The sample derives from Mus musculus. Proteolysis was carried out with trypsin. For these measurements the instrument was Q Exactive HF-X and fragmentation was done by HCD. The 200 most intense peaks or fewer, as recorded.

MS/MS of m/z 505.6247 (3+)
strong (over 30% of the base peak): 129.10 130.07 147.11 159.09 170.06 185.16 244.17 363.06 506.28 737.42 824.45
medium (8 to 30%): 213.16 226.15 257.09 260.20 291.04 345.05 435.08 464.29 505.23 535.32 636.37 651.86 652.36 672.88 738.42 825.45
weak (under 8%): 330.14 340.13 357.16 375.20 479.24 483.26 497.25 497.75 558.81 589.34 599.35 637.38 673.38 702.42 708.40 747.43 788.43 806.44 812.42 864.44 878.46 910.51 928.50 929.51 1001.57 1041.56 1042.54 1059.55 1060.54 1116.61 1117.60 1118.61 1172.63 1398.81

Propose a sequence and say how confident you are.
{"VLSVDGNKITIMPK": 0.99}

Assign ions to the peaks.
147.11 (y1); 244.17 (y2); 375.20 (y3); 589.34 (y5); 702.42 (y6); 1001.57 (y9); 1116.61 (y10); 558.81 (y10²⁺); 651.86 (y12²⁺); 708.40 (y13²⁺); 213.16 (b2); 129.10 (y1-H2O); 226.15 (y2-H2O); 599.35 (y11-H2O²⁺); 185.16 (a2); 652.36 (y12²⁺ isotope)

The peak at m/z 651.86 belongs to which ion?
The ion y12²⁺ gives the peak at m/z 651.86; it corresponds to the last 12 residues (SVDGNKITIMPK), charge 2+.

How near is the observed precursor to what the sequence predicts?
The theoretical value, m/z 505.6252, yields a relative error of -1.0 ppm.

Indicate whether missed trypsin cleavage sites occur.
1 skipped, after K8.